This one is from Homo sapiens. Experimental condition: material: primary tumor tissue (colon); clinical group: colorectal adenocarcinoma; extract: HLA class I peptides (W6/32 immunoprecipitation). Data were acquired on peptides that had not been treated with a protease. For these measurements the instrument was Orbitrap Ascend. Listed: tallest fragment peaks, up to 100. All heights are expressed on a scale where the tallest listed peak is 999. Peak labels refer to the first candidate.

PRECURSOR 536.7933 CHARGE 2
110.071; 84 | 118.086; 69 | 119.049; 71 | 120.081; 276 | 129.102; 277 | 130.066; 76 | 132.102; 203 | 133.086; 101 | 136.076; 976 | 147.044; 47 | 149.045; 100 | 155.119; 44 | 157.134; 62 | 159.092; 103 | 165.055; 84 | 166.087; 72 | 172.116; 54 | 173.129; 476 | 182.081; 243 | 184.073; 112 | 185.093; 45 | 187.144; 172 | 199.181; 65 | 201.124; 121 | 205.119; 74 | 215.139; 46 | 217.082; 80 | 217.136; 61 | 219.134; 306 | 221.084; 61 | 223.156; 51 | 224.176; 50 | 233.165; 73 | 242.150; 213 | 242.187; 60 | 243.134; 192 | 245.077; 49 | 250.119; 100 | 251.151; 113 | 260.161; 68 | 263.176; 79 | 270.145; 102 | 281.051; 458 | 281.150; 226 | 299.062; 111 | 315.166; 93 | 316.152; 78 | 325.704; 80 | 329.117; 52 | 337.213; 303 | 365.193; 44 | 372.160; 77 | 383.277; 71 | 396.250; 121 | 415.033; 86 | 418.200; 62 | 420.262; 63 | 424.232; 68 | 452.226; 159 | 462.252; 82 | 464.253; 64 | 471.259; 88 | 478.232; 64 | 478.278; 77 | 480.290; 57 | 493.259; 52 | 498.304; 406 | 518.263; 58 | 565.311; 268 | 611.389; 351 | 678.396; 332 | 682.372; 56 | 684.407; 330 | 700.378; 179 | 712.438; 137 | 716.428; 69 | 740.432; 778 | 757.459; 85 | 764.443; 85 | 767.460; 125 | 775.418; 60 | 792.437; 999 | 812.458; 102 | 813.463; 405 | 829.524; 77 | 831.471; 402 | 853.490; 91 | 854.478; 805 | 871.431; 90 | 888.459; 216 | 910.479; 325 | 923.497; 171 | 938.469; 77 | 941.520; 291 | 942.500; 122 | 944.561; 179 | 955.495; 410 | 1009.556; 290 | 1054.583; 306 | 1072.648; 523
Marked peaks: 792.437 b7, 136.076 immonium Y, 173.129 a2, 955.495 b8, 678.396 b6, 565.311 b5, 281.150 y2, 452.226 b4, 201.124 b2, 315.166 b3, 764.443 a7, 110.071 immonium H, 478.278 internal LNHL, 938.469 b8-NH3, 118.086 y1, 424.232 a4, 775.418 b7-NH3, 365.193 internal LNH
Top candidate: SLNHLLNYV (very strong)
Modifications: none; Backbone bonds with an ion: 7 of 8; Protein match: Splicing factor 3B subunit 1 (SF3B1, O75533); Protein positions: 1207-1215; Species: Homo sapiens; Observed mass: 1071.572 Da